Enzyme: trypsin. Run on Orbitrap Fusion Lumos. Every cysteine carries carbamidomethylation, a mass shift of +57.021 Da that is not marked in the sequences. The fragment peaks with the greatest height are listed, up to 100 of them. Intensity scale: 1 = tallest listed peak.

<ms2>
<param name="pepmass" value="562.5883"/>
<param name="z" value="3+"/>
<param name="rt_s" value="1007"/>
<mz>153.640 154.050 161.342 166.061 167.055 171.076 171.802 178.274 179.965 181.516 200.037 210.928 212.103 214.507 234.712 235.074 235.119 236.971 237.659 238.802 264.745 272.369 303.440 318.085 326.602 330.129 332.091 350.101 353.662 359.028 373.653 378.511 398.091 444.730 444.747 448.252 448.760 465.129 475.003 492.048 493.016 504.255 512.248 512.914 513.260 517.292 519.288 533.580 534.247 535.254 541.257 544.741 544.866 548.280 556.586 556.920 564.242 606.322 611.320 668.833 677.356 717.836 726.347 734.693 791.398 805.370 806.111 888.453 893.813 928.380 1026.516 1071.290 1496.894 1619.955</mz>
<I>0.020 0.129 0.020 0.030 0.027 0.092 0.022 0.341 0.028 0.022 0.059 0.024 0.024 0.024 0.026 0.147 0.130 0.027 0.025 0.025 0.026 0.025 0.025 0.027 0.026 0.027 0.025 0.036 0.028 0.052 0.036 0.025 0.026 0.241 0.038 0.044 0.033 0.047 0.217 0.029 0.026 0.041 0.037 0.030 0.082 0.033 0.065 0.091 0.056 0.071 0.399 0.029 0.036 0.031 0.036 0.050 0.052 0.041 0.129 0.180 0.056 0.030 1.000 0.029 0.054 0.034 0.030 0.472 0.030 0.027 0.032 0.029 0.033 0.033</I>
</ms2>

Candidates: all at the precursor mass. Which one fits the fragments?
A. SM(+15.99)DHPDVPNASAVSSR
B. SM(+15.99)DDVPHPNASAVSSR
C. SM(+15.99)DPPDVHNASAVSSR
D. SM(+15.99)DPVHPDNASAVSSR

SM(+15.99)DDVPHPNASAVSSR (B).

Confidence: high
What each peak is:
171.076  b2-CH4SO
212.103  internal PN
235.074  b2
235.119  internal PH
330.129  internal DDV
332.091  b3-H2O
350.101  b3
444.730  y9 2+
448.252  y4
465.129  b4
504.255  y10-H2O 2+
513.260  y10 2+
519.288  y5
533.580  y15 3+
541.257  prec-CH4SO 3+
556.586  prec-H2O 3+
556.920  prec-H2O 3+ isotope
606.322  y6
611.320  y12 2+
668.833  y13 2+
677.356  y7
717.836  y14-NH3 2+
726.347  y14 2+
791.398  y8
888.453  y9